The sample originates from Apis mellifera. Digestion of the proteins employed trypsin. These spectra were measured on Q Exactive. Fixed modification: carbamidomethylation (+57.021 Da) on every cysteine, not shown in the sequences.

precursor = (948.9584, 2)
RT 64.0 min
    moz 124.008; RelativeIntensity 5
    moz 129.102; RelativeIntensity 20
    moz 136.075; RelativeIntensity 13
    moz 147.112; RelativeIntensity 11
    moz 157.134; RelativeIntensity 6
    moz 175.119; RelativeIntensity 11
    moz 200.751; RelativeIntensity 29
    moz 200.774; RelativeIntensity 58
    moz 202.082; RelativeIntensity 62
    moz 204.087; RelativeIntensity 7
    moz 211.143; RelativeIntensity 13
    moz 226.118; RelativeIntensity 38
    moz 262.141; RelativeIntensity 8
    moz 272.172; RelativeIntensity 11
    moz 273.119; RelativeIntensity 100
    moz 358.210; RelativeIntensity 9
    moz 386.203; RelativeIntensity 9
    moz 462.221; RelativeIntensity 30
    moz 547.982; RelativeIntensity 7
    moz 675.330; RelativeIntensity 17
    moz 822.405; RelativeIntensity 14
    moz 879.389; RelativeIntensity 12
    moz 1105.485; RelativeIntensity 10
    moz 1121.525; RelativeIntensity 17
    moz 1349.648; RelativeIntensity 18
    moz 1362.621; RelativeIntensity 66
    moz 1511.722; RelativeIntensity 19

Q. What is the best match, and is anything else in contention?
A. SNAIYNLNNAFNVAEDK [0.99]

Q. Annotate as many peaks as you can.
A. b3 (273.119) | b2 (202.082) | y4 (462.221) | y1-H2O (129.102) | y13 (1511.722) | y10 (1121.525) | y6 (675.330) | y7 (822.405) | imm Y (136.075) | y1 (147.112) | b4 (386.203) | a4 (358.210) | y2 (262.141)

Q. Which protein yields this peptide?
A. Spectrin beta chain (LOC411744, A0A7M7GUT9), residues 224 to 240 (other genes whose proteins hold it: 1).

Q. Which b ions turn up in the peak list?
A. b2, b3 and b4.

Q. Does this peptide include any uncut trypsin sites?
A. None present.

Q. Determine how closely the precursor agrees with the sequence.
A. Compared with the calculated m/z (948.9580), the error amounts to +0.5 ppm.